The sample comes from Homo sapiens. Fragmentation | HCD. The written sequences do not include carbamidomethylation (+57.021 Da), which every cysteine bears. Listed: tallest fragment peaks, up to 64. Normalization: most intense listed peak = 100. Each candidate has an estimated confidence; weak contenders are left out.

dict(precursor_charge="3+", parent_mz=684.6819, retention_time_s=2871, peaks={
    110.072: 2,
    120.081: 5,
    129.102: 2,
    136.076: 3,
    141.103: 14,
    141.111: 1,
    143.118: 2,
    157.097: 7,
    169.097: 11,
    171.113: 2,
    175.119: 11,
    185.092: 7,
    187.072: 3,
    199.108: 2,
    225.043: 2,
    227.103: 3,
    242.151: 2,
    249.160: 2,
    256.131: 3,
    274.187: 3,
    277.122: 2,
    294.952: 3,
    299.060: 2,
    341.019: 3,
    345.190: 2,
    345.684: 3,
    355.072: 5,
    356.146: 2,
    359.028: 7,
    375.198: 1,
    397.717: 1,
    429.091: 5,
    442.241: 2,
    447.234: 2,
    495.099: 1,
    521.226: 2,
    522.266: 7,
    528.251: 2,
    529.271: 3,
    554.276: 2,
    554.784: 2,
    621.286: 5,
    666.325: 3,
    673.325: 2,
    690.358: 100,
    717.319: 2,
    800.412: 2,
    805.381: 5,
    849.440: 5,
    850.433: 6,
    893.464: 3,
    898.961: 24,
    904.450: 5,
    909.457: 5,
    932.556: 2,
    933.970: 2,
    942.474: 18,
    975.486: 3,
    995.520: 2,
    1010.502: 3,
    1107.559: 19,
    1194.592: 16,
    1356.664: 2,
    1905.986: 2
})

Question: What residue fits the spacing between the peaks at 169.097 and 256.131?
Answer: The step is 87.034; serine (S) has residue mass 87.032 and matches it.

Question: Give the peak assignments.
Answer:
120.081 imm F
141.103 a2
143.118 internal AV-CO
157.097 internal PS-CO
169.097 b2
171.113 internal AV
175.119 y1
185.092 internal PS
199.108 internal PT
256.131 b3
345.190 internal TSR
345.684 y6++
375.198 y3
397.717 b8++
442.241 internal PTSR
522.266 y4
666.325 internal PPWAVD
673.325 y6-NH3
690.358 y6
805.381 y7
850.433 y15++
898.961 y16++
904.450 y8
933.970 y17-NH3++
942.474 y17++
975.486 y9

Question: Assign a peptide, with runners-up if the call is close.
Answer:
  APSPTSRPPWAVDPAFAER, probability 99%

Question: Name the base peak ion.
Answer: m/z 690.358 = y6; the last 6 residues (PAFAER), charge 1+.

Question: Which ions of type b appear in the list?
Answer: b2, b3 and b8.

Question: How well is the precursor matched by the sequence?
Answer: Calculated m/z: 684.6814; error: +0.7 ppm.